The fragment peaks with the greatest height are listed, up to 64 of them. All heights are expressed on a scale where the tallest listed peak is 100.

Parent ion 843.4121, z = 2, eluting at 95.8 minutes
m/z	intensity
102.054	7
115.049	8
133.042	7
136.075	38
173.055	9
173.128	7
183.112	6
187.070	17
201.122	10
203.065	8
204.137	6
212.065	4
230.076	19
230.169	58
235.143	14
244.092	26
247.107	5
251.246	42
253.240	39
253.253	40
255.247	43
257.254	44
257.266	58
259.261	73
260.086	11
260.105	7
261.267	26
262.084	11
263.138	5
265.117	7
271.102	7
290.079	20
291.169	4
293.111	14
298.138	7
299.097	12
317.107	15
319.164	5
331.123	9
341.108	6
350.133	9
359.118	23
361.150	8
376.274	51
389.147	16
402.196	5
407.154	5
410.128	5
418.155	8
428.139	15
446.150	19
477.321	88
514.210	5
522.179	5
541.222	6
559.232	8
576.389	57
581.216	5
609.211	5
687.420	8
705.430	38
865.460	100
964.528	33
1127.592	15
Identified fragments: 102.054: immonium E, 133.042: immonium C(cam), 136.075: immonium Y, 173.128: a2, 183.112: b2-H2O, 201.122: b2, 230.076: DGG internal, 230.169: whole tag, 244.092: GGE internal, 260.086: SDG internal, 298.138: b3-H2O, 317.107: SDGG internal, 350.133: GEY internal, 359.118: DGGE internal, 376.274: y1, 389.147: VC(+57.02)E internal, 407.154: GGEY internal, 477.321: y2, 541.222: b6-H2O, 559.232: b6, 576.389: y3, 687.420: y4-H2O, 705.430: y4, 865.460: y5, 964.528: y6, 1127.592: y7
Suggested sequence: LSDGGEYVC(+57.02)EVTK(+229.16)
Confidence: 99%
Other possibilities: none found
PTMs: carbamidomethylation on C9 and a TMT 6/10/11-plex tag on K13; Calculated monoisotopic mass: 1684.8181 Da; Precursor mass error: -5.0 ppm; Share of listed intensity explained: 52%; Organism: Mytilus galloprovincialis; Order taken from the database: L1-S2, D3-E6

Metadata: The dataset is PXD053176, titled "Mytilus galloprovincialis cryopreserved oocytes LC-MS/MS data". organism=Mytilus galloprovincialis. Recorded for this sample: material: oocytes; multiplexed conditions: seawater control, DMSO 1.5 M, ethylene glycol 1.5 M, each cryoprotectant with flash freezing or monitored slow freezing; fraction: 1. Enzyme: trypsin. The peptides were measured on LTQ Orbitrap Elite.